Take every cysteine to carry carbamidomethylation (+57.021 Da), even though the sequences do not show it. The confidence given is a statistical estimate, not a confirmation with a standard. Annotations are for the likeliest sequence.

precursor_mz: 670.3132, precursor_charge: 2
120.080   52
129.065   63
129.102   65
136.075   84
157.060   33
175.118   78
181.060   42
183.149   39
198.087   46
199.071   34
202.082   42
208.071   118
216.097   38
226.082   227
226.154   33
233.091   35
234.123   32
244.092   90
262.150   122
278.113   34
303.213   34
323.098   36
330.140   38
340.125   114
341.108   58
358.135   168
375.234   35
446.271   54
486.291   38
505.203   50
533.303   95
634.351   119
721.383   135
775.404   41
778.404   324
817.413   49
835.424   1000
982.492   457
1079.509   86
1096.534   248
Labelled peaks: 175.118 [y1 +R]; 262.150 [y2 +S]; 375.234 [y3 +I]; 446.271 [y4 +A]; 533.303 [y5 +S]; 634.351 [y6 +T]; 721.383 [y7 +S]; 778.404 [y8 +G]; 835.424 [y9 +G]; 982.492 [y10 +F]; 1096.534 [y11 +N]; 157.060 [b1 +[Acetyl]-N]; 244.092 [b2 +S]; 358.135 [b3 +N]; 505.203 [b4 +F]; 817.413 [y9-H2O]; 1079.509 [y11-NH3]; 226.082 [b2-H2O]; 340.125 [b3-H2O]; 341.108 [b3-NH3]; 129.065 [a1]; 216.097 [a2]; 330.140 [a3]; 202.082 [SN internal]; 120.080 [Imm-F]
Proposed sequence: [Acetyl]-NSNFGGSTSAISR
Certainty: 0.90
Other contenders: nothing close
Theoretical neutral mass: 1338.6164 Da; Cleavages seen: 12 of 12; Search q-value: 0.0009; Taxon: Flavobacterium johnsoniae; Measured neutral mass: 1338.612 Da

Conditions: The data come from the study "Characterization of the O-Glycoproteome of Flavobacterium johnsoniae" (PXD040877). Species: Flavobacterium johnsoniae UW101. Sample details: strain: UW101; extract: SDS-PAGE gel bands, trypsin digest. Protease for the digest: trypsin. The instrument was Orbitrap Fusion Lumos.